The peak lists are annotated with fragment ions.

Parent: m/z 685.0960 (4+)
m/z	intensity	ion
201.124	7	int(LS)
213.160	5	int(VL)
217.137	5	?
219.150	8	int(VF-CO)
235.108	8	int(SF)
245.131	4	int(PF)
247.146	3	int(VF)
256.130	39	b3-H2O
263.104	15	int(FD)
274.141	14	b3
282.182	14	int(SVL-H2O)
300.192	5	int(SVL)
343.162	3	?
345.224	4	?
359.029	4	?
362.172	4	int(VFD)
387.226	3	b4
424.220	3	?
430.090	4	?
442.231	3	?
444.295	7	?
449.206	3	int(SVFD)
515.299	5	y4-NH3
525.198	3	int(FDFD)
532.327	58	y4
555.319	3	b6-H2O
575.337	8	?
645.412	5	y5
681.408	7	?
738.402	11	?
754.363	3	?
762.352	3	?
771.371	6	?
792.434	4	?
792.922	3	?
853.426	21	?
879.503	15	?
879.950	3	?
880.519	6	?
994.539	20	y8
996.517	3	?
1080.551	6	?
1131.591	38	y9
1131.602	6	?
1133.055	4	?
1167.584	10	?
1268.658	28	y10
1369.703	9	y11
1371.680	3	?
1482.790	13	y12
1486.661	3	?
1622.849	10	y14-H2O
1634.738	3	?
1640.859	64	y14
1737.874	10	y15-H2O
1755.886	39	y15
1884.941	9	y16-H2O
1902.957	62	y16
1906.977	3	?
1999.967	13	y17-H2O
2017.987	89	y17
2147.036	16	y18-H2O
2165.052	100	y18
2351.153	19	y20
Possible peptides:
1) SSVLSVFDFDGTLTHHDSFIPFLR: 99%
Calculated monoisotopic mass: 2736.3548 Da
Precursor mass error: +0.0 ppm
Matched intensity: 82%
Bond coverage: 14 of 23
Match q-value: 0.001
Precursor neutral mass: 2736.355 Da
Order not shown by the fragments: S1-V3, S5-V6, G11-T12, D17-F19, P21-R24

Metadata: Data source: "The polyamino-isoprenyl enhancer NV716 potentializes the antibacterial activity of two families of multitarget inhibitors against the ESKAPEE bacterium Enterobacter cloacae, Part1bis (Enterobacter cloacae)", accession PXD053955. Organism of origin: Enterobacter cloacae. Experimental condition: strain: ATCC 23355; material: cell lysate; extract: streptavidin enrichment of click-labelled proteins. For digestion, trypsin was used. Data were collected on Q Exactive Plus. Processing: isotope clusters collapsed and converted to charge 1; other peaks left as measured.